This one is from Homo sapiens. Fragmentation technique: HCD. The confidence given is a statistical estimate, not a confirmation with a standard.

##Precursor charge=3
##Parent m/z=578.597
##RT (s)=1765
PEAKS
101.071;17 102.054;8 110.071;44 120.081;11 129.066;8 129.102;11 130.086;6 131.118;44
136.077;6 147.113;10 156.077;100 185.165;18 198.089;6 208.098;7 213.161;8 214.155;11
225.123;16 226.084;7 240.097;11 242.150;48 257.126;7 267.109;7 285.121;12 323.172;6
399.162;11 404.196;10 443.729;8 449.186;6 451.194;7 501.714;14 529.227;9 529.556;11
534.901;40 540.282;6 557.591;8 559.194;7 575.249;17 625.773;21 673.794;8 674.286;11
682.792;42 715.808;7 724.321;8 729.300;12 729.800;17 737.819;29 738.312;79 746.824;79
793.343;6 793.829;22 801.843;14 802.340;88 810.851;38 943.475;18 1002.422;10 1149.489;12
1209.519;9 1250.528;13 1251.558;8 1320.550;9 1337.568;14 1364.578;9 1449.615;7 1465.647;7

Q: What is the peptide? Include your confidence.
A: IQQNTFTRWC[+57.0215]NEH, probability 99%

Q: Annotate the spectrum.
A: 101.071 = imm Q, 102.054 = imm E, 110.071 = imm H, 120.081 = imm F, 156.077 = y1, 214.155 = a2, 225.123 = b2-NH3, 242.150 = b2, 257.126 = int QQ, 267.109 = y2-H2O, 285.121 = y2, 399.162 = y3, 451.194 = y6++, 501.714 = y7++, 559.194 = y4, 575.249 = y8++, 625.773 = y9++, 673.794 = y10-H2O++, 674.286 = y10-NH3++, 682.792 = y10++, 737.819 = y11-H2O++, 738.312 = y11-NH3++, 746.824 = y11++, 801.843 = y12-H2O++, 802.340 = y12-NH3++, 810.851 = y12++, 1002.422 = y7, 1149.489 = y8, 1250.528 = y9, 1364.578 = y10